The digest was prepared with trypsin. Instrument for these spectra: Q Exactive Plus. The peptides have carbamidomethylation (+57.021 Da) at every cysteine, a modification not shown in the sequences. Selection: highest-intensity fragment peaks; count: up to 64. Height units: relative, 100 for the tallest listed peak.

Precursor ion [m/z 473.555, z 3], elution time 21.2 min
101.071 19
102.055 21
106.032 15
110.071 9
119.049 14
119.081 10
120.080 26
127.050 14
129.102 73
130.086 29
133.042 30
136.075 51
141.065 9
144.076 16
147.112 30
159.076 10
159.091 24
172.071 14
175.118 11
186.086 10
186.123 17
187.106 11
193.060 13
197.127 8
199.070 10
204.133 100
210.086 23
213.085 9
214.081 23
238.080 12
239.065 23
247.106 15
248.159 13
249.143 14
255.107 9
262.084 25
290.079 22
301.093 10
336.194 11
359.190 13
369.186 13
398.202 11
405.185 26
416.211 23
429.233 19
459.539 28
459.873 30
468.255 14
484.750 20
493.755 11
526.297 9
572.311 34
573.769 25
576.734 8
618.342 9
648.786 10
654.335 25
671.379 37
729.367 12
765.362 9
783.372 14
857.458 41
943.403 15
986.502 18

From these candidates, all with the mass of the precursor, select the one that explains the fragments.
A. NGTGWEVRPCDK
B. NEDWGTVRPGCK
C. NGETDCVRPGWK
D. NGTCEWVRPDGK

(D)

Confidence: 99%
Assigned peaks: 102.055 -> imm(E), 129.102 -> y1-H2O, 130.086 -> y1-NH3, 133.042 -> imm(C(cam)), 144.076 -> a2, 147.112 -> y1, 159.091 -> imm(W), 172.071 -> b2, 186.123 -> y2-H2O, 187.106 -> y2-NH3, 204.133 -> y2, 255.107 -> b3-H2O, 336.194 -> y6++, 369.186 -> RPD internal, 398.202 -> y4-H2O, 416.211 -> y4, 429.233 -> y7++, 468.255 -> VRPD internal, 484.750 -> y8-H2O++, 493.755 -> y8++, 572.311 -> y5, 573.769 -> y9++, 671.379 -> y6, 857.458 -> y7, 986.502 -> y8